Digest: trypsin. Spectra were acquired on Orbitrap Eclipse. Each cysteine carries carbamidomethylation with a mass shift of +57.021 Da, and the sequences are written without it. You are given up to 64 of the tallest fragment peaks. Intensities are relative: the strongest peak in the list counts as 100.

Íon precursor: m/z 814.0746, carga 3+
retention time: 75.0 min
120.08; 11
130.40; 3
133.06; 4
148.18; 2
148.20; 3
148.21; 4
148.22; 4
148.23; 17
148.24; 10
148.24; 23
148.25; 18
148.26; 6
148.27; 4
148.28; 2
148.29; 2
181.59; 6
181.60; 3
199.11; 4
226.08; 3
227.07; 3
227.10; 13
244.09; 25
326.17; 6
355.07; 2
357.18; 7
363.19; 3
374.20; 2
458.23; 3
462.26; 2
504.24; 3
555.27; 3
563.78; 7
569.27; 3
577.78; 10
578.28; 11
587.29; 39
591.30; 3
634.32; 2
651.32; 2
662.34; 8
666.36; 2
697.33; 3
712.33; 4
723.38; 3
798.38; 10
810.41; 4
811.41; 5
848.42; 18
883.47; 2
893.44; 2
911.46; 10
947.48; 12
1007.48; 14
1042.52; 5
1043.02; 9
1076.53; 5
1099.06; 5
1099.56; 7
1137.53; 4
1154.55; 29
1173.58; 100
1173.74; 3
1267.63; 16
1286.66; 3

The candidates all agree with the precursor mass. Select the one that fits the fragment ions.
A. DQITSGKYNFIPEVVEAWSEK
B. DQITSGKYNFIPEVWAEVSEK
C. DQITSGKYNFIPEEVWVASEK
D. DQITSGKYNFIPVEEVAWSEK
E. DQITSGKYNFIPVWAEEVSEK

Chosen: B (DQITSGKYNFIPEVWAEVSEK). A count of matched b and y ions gives 19 for A, 22 for B, 18 for C, 18 for D and 19 for E.

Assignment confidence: 0.99
Peak annotations: [(120.08, "immonium F"), (199.11, "int(PE-CO)"), (226.08, "b2-H2O"), (227.07, "b2-NH3"), (227.10, "int(PE)"), (244.09, "b2"), (326.17, "int(PEV)"), (357.18, "b3"), (363.19, "y3"), (374.20, "int(TSGK)"), (458.23, "b4"), (462.26, "y4"), (504.24, "b9^2"), (569.27, "b10-NH3^2"), (577.78, "b10^2"), (578.28, "b10^2 M+1"), (587.29, "y10^2"), (591.30, "y5"), (634.32, "b11^2"), (662.34, "y6"), (712.33, "int(PEVWAE)"), (848.42, "y7"), (893.44, "b8"), (911.46, "y15-NH3^2"), (947.48, "y8"), (1007.48, "b9"), (1042.52, "y18^2"), (1043.02, "y18^2 M+1"), (1076.53, "y9"), (1099.06, "y19^2"), (1099.56, "y19^2 M+1"), (1137.53, "b10-NH3"), (1154.55, "b10"), (1173.58, "y10"), (1267.63, "b11"), (1286.66, "y11")]